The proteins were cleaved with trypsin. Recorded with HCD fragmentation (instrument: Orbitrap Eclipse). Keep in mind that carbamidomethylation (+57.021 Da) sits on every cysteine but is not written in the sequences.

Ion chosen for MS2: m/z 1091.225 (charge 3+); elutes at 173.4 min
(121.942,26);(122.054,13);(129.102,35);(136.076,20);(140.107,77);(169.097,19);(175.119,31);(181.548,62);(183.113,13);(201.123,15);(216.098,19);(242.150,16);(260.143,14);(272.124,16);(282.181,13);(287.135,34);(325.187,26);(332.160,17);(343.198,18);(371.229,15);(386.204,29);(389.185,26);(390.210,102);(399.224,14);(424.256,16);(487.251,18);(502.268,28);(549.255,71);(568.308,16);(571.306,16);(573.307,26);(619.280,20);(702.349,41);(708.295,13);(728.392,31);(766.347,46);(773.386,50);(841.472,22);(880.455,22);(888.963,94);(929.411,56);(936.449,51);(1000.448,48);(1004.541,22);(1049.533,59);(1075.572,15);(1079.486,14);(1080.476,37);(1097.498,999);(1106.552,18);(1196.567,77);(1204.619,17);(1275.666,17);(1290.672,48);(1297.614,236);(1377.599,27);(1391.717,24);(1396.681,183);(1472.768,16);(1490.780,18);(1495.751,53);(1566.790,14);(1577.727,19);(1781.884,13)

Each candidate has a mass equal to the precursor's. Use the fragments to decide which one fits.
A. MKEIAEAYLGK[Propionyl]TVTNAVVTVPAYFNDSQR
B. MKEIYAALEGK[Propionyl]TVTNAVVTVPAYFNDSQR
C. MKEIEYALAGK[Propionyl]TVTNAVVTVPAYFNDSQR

Result: A, MKEIAEAYLGK[Propionyl]TVTNAVVTVPAYFNDSQR.

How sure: 0.90
Ion assignments: immonium Y at 136.076, internal PA at 169.097, y1 at 175.119, internal TV-H2O at 183.113, internal TV at 201.123, internal TN at 216.098, internal GK[Propionyl] at 242.150, b2 at 260.143, internal AEA at 272.124, internal TNA at 287.135, internal GK[Propionyl]T-H2O at 325.187, internal PAY at 332.160, internal GK[Propionyl]T at 343.198, internal KEI at 371.229, internal VTNA at 386.204, b3 at 389.185, y3 at 390.210, b4 at 502.268, y9++ at 549.255, b5 at 573.307, y5 at 619.280, b6 at 702.349, internal PAYFND at 708.295, y6 at 766.347, b7 at 773.386, b16-NH3++ at 880.455, b16++ at 888.963, y7 at 929.411, b8 at 936.449, y8 at 1000.448, b9 at 1049.533, y9-H2O at 1079.486, y9-NH3 at 1080.476, y9 at 1097.498, b10 at 1106.552, y10 at 1196.567, b11 at 1290.672, y11 at 1297.614, b12 at 1391.717, y12 at 1396.681, b13-H2O at 1472.768, b13 at 1490.780, y13 at 1495.751, y14 at 1566.790, y16 at 1781.884